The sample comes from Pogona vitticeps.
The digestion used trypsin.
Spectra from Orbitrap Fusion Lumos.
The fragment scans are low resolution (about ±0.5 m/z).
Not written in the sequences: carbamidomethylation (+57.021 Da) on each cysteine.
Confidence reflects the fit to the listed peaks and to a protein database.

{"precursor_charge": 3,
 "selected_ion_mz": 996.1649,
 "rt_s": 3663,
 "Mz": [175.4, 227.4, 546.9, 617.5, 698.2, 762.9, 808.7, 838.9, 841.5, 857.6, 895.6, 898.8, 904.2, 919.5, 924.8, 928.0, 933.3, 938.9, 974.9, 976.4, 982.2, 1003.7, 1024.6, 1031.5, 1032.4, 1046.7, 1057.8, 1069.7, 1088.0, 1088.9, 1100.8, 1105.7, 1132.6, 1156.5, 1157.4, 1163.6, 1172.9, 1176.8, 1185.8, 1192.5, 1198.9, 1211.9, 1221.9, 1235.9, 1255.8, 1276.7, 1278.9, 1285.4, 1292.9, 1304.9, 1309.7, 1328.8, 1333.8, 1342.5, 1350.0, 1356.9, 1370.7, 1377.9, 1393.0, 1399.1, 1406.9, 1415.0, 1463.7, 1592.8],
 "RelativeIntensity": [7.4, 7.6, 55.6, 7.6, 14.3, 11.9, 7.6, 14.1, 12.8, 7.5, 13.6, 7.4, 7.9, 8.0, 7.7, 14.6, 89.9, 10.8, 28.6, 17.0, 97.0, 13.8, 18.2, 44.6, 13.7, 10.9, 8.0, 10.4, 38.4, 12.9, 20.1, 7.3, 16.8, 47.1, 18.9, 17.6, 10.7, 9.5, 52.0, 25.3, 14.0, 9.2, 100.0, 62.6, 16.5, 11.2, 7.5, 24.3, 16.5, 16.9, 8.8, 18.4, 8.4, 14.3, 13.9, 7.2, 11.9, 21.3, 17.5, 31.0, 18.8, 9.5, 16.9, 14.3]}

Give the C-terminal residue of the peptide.
R (arginine).

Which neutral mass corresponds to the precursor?
First m/z − 1.00728, then × 3: 2985.473 Da.

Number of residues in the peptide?
27 residues.

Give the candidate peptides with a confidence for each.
{"TLFVRGLSEETTEETLRESFDGSVGAR": 0.99}

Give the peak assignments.
b17++	982.2
y22++	1185.8
y20++	1100.8
b26++	1406.9
y10	1024.6
b20++ or y11-NH3	1163.6
b13	1463.7
b10	1132.6
y17++	928.0
y13++ or b18+++	698.2
b14	1592.8
b9	1003.7
y12-NH3	1276.7
b18++	1046.7
y22-H2O++	1176.8
b24-H2O++	1333.8
b16++	904.2
b8-NH3	857.6
y1	175.4

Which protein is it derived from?
Nucleolin (NCL, A0A6J0V1U9), residues 557 to 583.

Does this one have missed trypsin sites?
2 found, after R5 and R17.

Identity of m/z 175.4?
Peak m/z 175.4 -> y1: the last residue (R), charge 1+.

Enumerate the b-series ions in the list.
b9, b10, b13, b14, b16, b17, b18 and b26.